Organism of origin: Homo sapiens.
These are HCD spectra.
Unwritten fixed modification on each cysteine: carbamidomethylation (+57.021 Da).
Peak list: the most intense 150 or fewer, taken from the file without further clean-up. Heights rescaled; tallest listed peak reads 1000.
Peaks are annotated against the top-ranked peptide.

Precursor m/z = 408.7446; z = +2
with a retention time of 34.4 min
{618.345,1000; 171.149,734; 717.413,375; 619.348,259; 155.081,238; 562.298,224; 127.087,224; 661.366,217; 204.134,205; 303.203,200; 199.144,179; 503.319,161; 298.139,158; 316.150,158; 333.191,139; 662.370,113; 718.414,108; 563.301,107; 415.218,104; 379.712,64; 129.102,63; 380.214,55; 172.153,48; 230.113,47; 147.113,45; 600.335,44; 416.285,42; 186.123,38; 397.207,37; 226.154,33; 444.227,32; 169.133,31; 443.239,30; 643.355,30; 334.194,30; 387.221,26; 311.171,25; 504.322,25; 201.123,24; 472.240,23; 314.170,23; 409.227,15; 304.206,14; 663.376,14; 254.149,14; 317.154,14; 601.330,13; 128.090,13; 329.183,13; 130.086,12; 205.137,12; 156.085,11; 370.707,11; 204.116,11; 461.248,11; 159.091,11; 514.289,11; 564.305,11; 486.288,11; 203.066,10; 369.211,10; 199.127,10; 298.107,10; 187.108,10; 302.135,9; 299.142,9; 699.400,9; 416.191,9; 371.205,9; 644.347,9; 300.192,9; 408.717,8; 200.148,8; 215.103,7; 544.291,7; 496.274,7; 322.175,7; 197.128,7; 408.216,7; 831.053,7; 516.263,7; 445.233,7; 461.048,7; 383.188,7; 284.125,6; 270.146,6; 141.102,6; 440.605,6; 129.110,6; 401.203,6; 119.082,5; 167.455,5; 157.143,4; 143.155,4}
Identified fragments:
y1-H2O 129.102
y1-NH3 130.086
y1 147.113
a2 171.149
a2 iso1 172.153
y2-H2O 186.123
y2-NH3 187.108
b2 199.144
b2 iso1 200.148
int SL 201.123
int DS 203.066
y2 204.134
y2 iso1 205.137
int VD 215.103
int VDS-H2O 284.125
int DSL-H2O 298.139
int DSL-H2O iso1 299.142
int SLV 300.192
int VDS 302.135
y3 303.203
y3 iso1 304.206
b3 314.170
int DSL 316.150
int DSL iso1 317.154
b4-H2O 383.188
b4 401.203
int VDSL 415.218
y4 416.285
y5-NH3 486.288
b5-H2O 496.274
y5 503.319
y5 iso1 504.322
b5 514.289
y6-H2O 600.335
y6 618.345
y6 iso1 619.348
y7-H2O 699.400
y7 717.413
y7 iso1 718.414
Possible sequences: {"VVDSLVGK": "99%"}
Precursor mass error: -0.8 ppm | Share of listed intensity explained: 67% | Bond coverage: 7 of 7 | Observed mass: 815.475 Da | Order not shown by the fragments: none